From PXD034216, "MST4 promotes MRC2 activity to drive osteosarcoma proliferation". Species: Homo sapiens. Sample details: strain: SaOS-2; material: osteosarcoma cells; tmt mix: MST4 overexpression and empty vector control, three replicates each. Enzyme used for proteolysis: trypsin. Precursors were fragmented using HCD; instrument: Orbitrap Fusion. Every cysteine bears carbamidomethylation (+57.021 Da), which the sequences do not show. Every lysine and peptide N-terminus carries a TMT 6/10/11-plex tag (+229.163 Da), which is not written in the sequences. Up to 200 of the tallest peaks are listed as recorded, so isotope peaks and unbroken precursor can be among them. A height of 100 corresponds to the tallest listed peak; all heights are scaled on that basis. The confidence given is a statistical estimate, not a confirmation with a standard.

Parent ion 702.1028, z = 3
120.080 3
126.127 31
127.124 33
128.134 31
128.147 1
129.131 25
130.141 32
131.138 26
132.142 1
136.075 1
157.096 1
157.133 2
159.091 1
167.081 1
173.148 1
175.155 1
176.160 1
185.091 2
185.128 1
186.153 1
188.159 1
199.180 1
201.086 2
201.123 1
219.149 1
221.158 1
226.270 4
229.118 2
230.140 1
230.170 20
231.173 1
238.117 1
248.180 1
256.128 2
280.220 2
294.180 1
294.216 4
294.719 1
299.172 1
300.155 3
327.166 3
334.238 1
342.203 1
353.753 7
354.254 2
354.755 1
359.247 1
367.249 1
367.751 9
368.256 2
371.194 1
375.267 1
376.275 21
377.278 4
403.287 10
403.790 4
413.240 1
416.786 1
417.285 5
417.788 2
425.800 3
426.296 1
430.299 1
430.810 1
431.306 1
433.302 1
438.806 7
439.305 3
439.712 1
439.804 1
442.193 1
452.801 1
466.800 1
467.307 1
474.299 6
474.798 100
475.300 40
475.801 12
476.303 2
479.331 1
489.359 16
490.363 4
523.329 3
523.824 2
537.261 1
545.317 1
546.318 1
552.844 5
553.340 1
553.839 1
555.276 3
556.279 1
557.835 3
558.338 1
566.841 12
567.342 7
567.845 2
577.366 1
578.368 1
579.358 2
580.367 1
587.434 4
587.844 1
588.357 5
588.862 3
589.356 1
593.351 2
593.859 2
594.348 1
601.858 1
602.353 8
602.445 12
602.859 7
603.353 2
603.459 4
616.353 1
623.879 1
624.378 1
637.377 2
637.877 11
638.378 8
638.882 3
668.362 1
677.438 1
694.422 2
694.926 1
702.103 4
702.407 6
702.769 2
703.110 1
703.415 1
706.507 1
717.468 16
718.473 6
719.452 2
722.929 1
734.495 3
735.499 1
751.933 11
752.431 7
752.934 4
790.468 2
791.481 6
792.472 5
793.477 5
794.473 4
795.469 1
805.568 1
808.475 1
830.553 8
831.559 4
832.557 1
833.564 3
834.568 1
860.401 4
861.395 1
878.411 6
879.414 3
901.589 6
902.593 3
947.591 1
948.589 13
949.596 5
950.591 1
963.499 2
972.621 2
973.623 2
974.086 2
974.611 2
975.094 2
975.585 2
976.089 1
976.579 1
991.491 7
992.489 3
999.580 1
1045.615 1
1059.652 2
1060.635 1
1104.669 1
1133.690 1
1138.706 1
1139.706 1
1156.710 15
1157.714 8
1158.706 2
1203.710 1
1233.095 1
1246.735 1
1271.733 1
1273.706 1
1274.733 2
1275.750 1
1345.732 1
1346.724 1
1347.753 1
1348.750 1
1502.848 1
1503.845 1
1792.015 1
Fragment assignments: 120.080: imm. F; 126.127: tag reporter; 127.124: tag reporter; 128.134: tag reporter; 129.131: tag reporter; 130.141: tag reporter; 131.138: tag reporter; 132.142: tag reporter 13C; 157.096: int. PS-28; 157.133: int. AL-28; 167.081: int. PS-18; 185.091: int. PS; 185.128: int. AL; 201.123: int. LD-28; 229.118: int. LD; 230.170: tag ion; 231.173: tag ion 13C; 238.117: int. PSA-18; 256.128: int. PSA; 294.216: b1(2+); 294.719: b1(2+) 13C; 300.155: int. ALD; 327.166: int. PSAA; 342.203: int. LDL; 359.247: y1-17; 367.751: b2(2+); 368.256: b2(2+) 13C; 371.194: int. AALD; 376.275: y1; 377.278: y1 13C; 413.240: int. ALDL; 417.285: b3(2+); 417.788: b3(2+) 13C; 474.798: b4(2+); 475.300: b4(2+) 13C; 475.801: b4(2+) 13C2; 476.303: b4(2+) 13C3; 489.359: y2; 490.363: y2 13C; 523.329: b5(2+); 555.276: int. PSAALD; 556.279: int. PSAALD 13C; 557.835: b6-18(2+); 558.338: b6-18(2+) 13C; 566.841: b6(2+); 567.342: b6(2+) 13C; 567.845: b6(2+) 13C2; 593.351: b7-18(2+); 602.353: b7(2+); 602.445: y3; 602.859: b7(2+) 13C; 637.877: b8(2+); 638.378: b8(2+) 13C; 638.882: b8(2+) 13C2; 694.422: b9(2+); 694.926: b9(2+) 13C; 702.103: parent(3+); 717.468: y4; 718.473: y4 13C; 734.495: b2; 735.499: b2 13C; 751.933: b10(2+); 752.431: b10(2+) 13C; 752.934: b10(2+) 13C2; 805.568: a3; 808.475: b11(2+); 830.553: y5; 831.559: y5 13C; 832.557: y5 13C2; 833.564: b3; 834.568: b3 13C; 901.589: y6; 902.593: y6 13C; 948.589: b4; 949.596: b4 13C; 950.591: b4 13C2; 972.621: y7; 973.623: y7 13C; 1059.652: y8; 1138.706: y9-18; 1139.706: y9-18 13C; 1156.710: y9; 1157.714: y9 13C; 1203.710: b7; 1271.733: y10; 1502.848: b10; 1503.845: b10 13C
Best match: KFVDPSAALDLLK
Conf.: 0.99
Modified residues: only the fixed ones | Theoretical neutral mass: 2103.2912 Da | Mass error: -2.2 ppm | Intensity explained: 76% | Bond coverage: 12 of 12 | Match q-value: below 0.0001 | From protein: Ubiquitin carboxyl-terminal hydrolase 28 (USP28, Q96RU2) | Protein positions: 231-243 | Taxon: Homo sapiens | Order taken from the database: none